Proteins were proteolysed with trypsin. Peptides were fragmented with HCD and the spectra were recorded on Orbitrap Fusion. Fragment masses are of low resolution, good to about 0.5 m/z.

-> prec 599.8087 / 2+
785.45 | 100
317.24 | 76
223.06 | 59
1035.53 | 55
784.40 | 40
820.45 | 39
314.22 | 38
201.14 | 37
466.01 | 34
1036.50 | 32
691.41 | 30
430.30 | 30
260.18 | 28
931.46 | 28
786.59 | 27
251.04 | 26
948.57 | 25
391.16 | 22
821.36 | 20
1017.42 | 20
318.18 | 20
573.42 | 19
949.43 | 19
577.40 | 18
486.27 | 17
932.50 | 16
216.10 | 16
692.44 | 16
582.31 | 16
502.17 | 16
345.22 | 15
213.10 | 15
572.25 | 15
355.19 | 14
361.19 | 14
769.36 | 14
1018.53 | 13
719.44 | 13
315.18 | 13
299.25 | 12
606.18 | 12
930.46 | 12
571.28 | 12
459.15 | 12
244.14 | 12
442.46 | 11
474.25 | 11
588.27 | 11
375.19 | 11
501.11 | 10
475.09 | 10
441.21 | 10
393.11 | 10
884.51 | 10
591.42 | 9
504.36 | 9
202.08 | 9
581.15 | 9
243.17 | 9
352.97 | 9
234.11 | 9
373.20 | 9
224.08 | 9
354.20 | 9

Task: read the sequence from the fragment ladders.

The 2+ precursor ion, m/z 599.8087, has neutral mass 1197.603 Da.

Beginning at water plus a proton (19.018), read the y ions from the C-terminus:
y2 260.18: +241.16 = a mass that would fit K/Q + L/I
y3 317.24: +57.06 = G
y4 430.30: +113.06 = L/I
y5 577.40: +147.10 = F
y6 691.41: +114.01 = N
y7 820.45: +129.04 = E
y8 948.57: +128.12 = K/Q
y9 1035.53: +86.96 = S
Last y ion to MH+: 163.08 = Y

b series, read from the N-terminus, beginning at a proton (1.007):
b2 251.04: +250.03 = a mass that would fit C + F, or C + M(+15.99), or H + L/I, or S + Y
b(n) 769.36: +518.32 = a stretch that the mass alone does not identify

From these steps alone: YS(K/Q)ENFLG(241.16 Da). L = Leu or Ile.

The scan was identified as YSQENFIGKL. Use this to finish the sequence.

Gap 241.16 -> KL (241.179)
Peptide mass: 1197.603 Da (calculated).

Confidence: 99%
Fragment annotation:
317.24: y3+
223.06: a2+
1035.53: y9+
820.45: y7+
1036.50: y9+ M+1
691.41: y6+
430.30: y4+
260.18: y2+
931.46: y8-NH3+
251.04: b2+
948.57: y8+
821.36: y7+ M+1
949.43: y8+ M+1
577.40: y5+
932.50: y8-NH3+ M+1
692.44: y6+ M+1
361.19: b3-H2O+
769.36: b6+
299.25: y3-H2O+
930.46: y8-H2O+
243.17: y2-NH3+